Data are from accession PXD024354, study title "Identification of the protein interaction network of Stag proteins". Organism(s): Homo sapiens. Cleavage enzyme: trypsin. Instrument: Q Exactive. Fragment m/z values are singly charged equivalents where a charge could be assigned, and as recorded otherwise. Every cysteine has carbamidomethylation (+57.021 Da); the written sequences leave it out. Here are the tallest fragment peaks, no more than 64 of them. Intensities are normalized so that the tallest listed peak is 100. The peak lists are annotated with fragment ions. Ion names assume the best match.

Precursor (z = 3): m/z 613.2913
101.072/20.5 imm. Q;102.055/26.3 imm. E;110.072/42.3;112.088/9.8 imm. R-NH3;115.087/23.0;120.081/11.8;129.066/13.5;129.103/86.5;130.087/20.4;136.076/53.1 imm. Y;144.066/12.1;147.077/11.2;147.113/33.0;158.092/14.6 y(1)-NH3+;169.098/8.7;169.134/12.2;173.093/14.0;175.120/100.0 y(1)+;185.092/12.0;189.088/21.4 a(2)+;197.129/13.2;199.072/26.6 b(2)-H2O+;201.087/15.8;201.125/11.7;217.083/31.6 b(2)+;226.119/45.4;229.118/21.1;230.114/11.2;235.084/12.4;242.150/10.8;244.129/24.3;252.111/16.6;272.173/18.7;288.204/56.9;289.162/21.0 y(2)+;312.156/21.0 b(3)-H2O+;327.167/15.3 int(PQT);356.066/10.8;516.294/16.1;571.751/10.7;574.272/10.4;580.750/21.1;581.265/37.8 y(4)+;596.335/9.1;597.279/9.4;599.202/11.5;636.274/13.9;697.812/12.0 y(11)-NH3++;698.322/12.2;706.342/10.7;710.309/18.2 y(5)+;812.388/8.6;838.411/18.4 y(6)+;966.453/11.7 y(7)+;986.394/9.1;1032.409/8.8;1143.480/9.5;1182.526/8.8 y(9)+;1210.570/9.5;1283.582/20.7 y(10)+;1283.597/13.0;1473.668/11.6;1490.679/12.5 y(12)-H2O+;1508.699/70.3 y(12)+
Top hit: DTIPQTSEQKEYENR (0.99)
Molecular formula: C76H120N22O31; Calculated mass: 1836.8490 Da; Error: +1.7 ppm; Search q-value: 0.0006; Source protein: Synergin gamma (SYNRG, Q9UMZ2); Protein positions: 969-983; Protein's organism: Homo sapiens; Precursor neutral mass: 1836.852 Da